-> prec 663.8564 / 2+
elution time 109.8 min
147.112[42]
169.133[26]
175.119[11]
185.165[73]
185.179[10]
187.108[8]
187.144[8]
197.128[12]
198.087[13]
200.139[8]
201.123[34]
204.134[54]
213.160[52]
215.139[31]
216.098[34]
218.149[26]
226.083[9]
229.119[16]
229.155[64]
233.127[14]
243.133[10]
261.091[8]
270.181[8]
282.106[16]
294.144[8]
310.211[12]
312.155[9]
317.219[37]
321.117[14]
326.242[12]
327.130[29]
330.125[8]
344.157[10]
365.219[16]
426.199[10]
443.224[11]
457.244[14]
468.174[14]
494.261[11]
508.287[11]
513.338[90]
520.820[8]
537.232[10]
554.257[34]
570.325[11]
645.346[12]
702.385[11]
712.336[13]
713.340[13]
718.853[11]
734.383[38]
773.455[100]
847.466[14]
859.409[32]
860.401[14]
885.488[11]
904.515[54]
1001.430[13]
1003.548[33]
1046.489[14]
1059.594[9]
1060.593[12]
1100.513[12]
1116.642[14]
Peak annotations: 147.112 (y(1) +K) | 204.134 (y(2) +G) | 317.219 (y(3) +I) | 513.338 (y(5) +PV) | 773.455 (y(7) +PY) | 508.287 (y(9)^2+ +NQ) | 312.155 (b(3) +(pyro)-QVT) | 426.199 (b(4) +N) | 554.257 (b(5) +Q) | 187.108 (y(2)-NH3) | 294.144 (b(3)-H2O) | 537.232 (b(5)-NH3) | 270.181 (internal VIG) | 310.211 (internal PVI) | 344.157 (internal TNQ) | 443.224 (internal VTNQ) | 457.244 (internal PYPV) | 570.325 (internal PYPVI)
Best match: (pyro)-QVTNQPYPVIGK
Posterior probability: 99%
Explained intensity: 34%
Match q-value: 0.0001
Residues whose order the peaks leave open: Q1-T3, P6-Y7, P8-V9

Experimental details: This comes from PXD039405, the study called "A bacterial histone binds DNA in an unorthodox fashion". Experimental condition: organism: Bdellovibrio bacteriovorus; material: cells; extract: whole cell extract; method: Q Exactive, HCD, 120 min gradient. Proteins were digested with trypsin. Fragmentation was carried out by HCD.